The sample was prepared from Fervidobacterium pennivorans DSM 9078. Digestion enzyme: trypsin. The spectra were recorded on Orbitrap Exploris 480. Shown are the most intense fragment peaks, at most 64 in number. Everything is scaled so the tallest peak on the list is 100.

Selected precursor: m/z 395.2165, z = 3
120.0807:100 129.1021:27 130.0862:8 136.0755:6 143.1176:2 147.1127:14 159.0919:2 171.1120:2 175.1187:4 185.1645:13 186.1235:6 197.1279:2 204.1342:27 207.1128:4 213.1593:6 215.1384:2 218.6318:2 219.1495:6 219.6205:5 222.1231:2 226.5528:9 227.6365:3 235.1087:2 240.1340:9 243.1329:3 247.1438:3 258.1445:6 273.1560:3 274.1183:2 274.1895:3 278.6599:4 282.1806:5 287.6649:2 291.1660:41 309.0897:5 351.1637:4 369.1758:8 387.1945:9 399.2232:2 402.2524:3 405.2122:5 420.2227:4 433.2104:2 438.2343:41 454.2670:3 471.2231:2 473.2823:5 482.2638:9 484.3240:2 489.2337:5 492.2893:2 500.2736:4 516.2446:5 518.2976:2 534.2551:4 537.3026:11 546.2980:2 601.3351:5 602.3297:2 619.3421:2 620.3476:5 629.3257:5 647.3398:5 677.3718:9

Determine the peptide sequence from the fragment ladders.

Converting the precursor at m/z 395.2165 (3+) to neutral mass gives 1182.628 Da.

Beginning at water plus a proton (19.018), read the y ions from the C-terminus:
y1 147.1127: +128.0949 = K
y2 204.1342: +57.0215 = G
y3 291.1660: +87.0318 = S
y4 438.2343: +147.0683 = F
y5 537.3026: +99.0683 = V
The gap from the last y ion to the whole peptide (MH+) is 646.33, which corresponds to a gap that this step does not resolve

b ladder, read from the N-terminal end, beginning with a proton (1.007):
b2 258.1445: +257.1372 = a mass that would fit E + K, or R + T
b4 500.2736: +242.1291 = a mass that would fit E + L/I, or K + N
b5 647.3398: +147.0662 = F

Reading, N- to C-terminus: (257.1372 Da)(242.1291 Da)FVFSGK (unresolved stretches are given as masses).

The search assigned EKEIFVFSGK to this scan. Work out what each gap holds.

257.1372 = EK (calculated 257.138)
242.1291 = EI (calculated 242.127)
The whole peptide comes to 1182.628 Da, against 1182.628 measured.

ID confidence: secure, 99%
Annotated peaks: immonium F (120.0807) | y1-H2O+ (129.1021) | y1-NH3+ (130.0862) | y1+ (147.1127) | y2-H2O+ (186.1235) | y2+ (204.1342) | internal-FS-CO (207.1128) | internal-EI-CO (215.1384) | internal-FV-CO (219.1495) | y4++ (219.6205) | internal-FS (235.1087) | b2-H2O+ (240.1340) | internal-EI (243.1329) | internal-FV (247.1438) | b2+ (258.1445) | y3-H2O+ (273.1560) | y3+ (291.1660) | b3-H2O+ (369.1758) | y4-H2O+ (420.2227) | y4+ (438.2343) | b4-H2O+ (482.2638) | b4+ (500.2736) | internal-KEIF (518.2976) | y5+ (537.3026) | a5+ (619.3421) | b5-H2O+ (629.3257) | b5+ (647.3398)